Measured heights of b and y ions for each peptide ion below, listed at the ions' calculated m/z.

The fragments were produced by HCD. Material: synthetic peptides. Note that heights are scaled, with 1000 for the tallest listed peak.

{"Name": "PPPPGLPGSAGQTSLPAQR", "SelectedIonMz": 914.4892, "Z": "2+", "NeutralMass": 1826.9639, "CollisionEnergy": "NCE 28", "mass": [175.12,195.11,471.27,559.32,635.33,768.91,817.44,865.96,1269.65,1536.81,1633.87], "relInt": [10,40,20,50,20,40,1000,450,80,10,30], "ann": ["y1","b2","y4","b6","y13^2","y16^2","y17^2","y18^2","y13","y16","y17"]}

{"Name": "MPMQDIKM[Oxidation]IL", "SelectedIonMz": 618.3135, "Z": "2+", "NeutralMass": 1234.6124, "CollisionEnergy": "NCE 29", "mass": [132.10,229.10,245.19,360.14,392.22,488.20,496.22,504.27,520.32,552.79,603.23,633.40,716.31,748.43,844.41,876.49,991.44,1007.53,1104.58], "relInt": [120,240,200,190,140,170,410,60,220,1000,230,120,270,170,740,230,240,260,300], "ann": ["y1","b2","y2","b3","y3","b4","b8^2","y8^2","y4","y9^2","b5","y5","b6","y6","b7","y7","b8","y8","y9"]}

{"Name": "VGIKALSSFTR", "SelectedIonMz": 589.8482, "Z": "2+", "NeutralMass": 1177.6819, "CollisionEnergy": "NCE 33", "mass": [157.10,175.12,270.18,276.17,398.28,423.24,455.26,469.31,510.27,511.80,540.31,582.40,597.30,669.43,710.38,781.42,909.52,1022.60,1079.62], "relInt": [40,80,50,20,50,30,520,140,90,80,200,50,380,10,520,1000,340,20,30], "ann": ["b2","y1","b3","y2","b4","y3","y8^2","b5","y4","y9^2","y10^2","b6","y5","b7","y6","y7","y8","y9","y10"]}

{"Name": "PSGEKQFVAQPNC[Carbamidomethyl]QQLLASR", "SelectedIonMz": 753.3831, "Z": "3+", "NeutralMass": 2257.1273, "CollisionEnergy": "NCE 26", "mass": [175.12,185.09,262.15,333.19,371.16,437.23,446.27,472.75,488.26,499.25,536.77,559.36,585.30,593.80,627.31,642.32,657.83,687.41,693.35,722.34,774.38,786.37,815.47,873.45,944.48,975.50,1037.53,1072.54,1081.04,1089.55,1169.59,1186.60,1385.70], "relInt": [20,10,60,80,30,40,70,40,40,30,210,60,40,1000,20,50,60,70,20,30,40,20,80,100,130,110,30,330,30,50,30,420,10], "ann": ["y1","b2","y2","y3","b4","b8^2","y4","b9^2","y8^2","b5","b10^2","y5","b11^2","y10^2","b6","b12^2","y11^2","y6","y12^2","b13^2","b7","b14^2","y7","b8","b9","y8","y18^2","b10","y19^2","y9","b11","y10","y12"]}

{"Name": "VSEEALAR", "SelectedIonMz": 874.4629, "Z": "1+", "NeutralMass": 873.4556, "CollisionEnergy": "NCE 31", "mass": [175.12,187.11,246.16,316.15,359.24,430.28,445.19,516.23,559.32,629.31,688.36,700.35,775.39], "relInt": [980,70,160,40,100,1000,160,480,810,280,130,110,40], "ann": ["y1","b2","y2","b3","y3","y4","b4","b5","y5","b6","y6","b7","y7"]}

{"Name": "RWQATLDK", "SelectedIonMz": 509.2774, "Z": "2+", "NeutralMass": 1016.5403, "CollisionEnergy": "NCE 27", "mass": [147.11,262.14,271.65,322.17,343.19,375.22,471.25,476.27,542.28,547.31,643.33,675.37,756.42,861.45,871.44], "relInt": [690,650,20,80,30,140,130,80,180,60,320,20,600,60,1000], "ann": ["y1","y2","b4^2","b5^2","b2","y3","b3","y4","b4","y5","b5","y6","b6","y7","b7"]}